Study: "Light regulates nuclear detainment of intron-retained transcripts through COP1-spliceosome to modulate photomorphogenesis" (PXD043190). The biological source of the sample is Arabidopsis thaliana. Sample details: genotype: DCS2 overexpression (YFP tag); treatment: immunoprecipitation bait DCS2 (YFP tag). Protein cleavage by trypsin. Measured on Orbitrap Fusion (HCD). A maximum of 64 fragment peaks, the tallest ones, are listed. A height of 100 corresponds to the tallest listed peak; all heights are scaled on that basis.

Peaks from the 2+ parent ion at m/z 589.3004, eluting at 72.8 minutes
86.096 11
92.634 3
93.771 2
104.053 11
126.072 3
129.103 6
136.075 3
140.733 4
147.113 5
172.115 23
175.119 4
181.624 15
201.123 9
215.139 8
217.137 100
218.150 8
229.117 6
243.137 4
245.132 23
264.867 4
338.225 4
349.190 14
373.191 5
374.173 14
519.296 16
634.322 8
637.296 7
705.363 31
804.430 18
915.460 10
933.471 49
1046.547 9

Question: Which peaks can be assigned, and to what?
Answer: 147.113: y1 +K, 218.150: y2 +A, 349.190: y3 +M, 519.296: y5 +GL, 634.322: y6 +D, 705.363: y7 +A, 804.430: y8 +V, 933.471: y9 +E, 1046.547: y10 +I, 245.132: b2 +MI, 374.173: b3 +E, 129.103: y1-18, 201.123: y2-17, 915.460: y9-18, 217.137: a2, 229.117: internal EV, 373.191: internal GLMA, 86.096: imm. L/I, 104.053: imm. M

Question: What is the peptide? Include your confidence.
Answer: MIEVADGLMAK
Confidence: confident

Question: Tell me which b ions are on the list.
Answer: b2 and b3.

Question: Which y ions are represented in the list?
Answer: y1, y2, y3, y5, y6, y7, y8, y9 and y10.